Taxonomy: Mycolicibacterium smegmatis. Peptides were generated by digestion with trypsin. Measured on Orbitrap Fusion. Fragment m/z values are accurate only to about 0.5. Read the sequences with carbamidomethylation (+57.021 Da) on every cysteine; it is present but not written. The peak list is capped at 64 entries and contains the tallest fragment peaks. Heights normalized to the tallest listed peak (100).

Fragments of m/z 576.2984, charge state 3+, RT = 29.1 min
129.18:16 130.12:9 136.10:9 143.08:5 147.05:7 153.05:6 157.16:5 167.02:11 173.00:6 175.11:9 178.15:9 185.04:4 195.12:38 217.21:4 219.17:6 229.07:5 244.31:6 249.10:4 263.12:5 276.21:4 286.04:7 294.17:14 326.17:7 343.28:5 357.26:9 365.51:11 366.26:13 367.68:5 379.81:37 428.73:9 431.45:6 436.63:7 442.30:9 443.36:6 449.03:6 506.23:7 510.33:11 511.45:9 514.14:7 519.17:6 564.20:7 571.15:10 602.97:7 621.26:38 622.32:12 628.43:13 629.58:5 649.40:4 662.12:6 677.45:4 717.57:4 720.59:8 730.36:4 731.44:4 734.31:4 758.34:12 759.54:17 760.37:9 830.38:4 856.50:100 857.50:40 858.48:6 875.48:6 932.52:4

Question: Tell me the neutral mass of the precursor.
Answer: Result 1725.873 Da; calc: (m/z − 1.00728) × 3.

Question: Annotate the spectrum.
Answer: 157.16 (y1-H2O) | 167.02 (a2) | 175.11 (y1) | 195.12 (b2) | 276.21 (b3-H2O) | 294.17 (b3) | 326.17 (y3-NH3) | 343.28 (y3) | 379.81 (b8^2) | 428.73 (y8^2) | 442.30 (y4) | 571.15 (y5) | 621.26 (b7) | 622.32 (b7 13C) | 628.43 (y6) | 629.58 (y6 13C) | 717.57 (y14^2) | 758.34 (b8) | 759.54 (y7) | 760.37 (y7 13C) | 856.50 (y8) | 857.50 (y8 13C)

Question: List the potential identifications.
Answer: GHVAGAQHIPMGEVPAR
Assignment confidence: 0.99